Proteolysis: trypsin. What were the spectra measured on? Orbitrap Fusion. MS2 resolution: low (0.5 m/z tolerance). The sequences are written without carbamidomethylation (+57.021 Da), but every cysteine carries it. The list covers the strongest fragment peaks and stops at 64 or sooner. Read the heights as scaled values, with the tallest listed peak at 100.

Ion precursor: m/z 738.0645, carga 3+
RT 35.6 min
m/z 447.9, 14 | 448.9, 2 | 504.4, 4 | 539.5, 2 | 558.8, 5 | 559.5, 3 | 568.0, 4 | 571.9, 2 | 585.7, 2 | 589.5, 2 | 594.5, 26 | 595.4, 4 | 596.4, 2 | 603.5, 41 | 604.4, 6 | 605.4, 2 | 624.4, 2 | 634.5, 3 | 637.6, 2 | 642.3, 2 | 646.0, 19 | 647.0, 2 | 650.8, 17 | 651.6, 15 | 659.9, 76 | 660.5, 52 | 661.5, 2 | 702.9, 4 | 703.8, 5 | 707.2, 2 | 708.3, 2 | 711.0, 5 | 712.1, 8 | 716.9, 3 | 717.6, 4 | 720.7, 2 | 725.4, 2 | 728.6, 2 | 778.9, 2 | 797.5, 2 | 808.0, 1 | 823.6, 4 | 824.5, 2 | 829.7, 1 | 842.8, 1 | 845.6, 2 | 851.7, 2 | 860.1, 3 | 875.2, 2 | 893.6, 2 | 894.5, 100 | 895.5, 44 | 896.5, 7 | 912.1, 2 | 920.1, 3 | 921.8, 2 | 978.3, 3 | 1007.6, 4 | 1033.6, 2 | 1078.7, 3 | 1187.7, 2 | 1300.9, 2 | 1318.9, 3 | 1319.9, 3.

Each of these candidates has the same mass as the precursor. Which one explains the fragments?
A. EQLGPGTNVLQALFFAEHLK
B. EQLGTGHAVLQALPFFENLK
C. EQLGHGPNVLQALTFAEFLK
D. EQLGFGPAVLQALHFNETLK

Option B. Matches among the b and y ions: 6 for A, 20 for B, 4 for C and 5 for D.

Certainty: almost certain
Peak assignments: 894.5 [y_7], 659.9 [b_13++], 895.5 [y_7 M+1], 603.5 [b_12++], 594.5 [b_12-H2O++], 650.8 [b_13-H2O++ or y_5], 1007.6 [y_8], 568.0 [b_11++], 1318.9 [b_13], 1078.7 [y_9], 978.3 [y_18++], 920.1 [b_17++], 1187.7 [b_12-H2O], 893.6 [b_9]